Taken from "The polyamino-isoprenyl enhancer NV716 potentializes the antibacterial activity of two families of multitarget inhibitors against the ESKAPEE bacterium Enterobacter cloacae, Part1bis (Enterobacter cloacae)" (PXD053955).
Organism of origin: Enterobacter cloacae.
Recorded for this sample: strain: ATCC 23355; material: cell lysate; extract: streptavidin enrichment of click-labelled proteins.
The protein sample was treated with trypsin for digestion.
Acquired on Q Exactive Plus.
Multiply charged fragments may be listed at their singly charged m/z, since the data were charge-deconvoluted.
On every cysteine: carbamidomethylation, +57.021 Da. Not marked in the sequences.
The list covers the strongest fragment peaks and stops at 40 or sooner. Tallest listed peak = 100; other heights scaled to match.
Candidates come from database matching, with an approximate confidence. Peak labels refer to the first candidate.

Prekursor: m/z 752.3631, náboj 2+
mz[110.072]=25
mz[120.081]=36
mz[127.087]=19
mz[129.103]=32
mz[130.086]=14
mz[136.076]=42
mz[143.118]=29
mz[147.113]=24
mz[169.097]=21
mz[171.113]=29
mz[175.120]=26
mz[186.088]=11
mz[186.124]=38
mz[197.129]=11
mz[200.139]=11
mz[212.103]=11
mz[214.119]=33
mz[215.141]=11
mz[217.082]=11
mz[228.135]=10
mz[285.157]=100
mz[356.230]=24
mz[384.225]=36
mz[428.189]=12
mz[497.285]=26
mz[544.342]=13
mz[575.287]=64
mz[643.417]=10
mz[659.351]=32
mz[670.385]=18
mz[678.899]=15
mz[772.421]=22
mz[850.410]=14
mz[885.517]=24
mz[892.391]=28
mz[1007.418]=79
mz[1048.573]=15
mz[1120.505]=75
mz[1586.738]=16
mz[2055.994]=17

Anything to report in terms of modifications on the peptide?
Yes, this peptide carries deamidation on N6.

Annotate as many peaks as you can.
129.103 y1-H2O
130.086 y1-NH3
143.118 a2
147.113 y1
169.097 internal PA
171.113 b2
186.124 internal VN-CO
214.119 internal VN
285.157 b3
356.230 a4
384.225 b4
575.287 y5
892.391 y8
1007.418 y9
1120.505 y10

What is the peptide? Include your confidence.
AVNVIN(+0.98)GMEPAMEK (confidence 0.99)

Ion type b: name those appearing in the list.
b2, b3 and b4.

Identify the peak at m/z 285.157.
At m/z 285.157: b3, corresponding to the first 3 residues (AVN), charge 1+.

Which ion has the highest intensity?
m/z 285.157 is assigned as b3, that is, the first 3 residues (AVN), charge 1+.

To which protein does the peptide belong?
Protein translocase subunit SecA (secA, A0A7H8UA19), residues 24 to 37.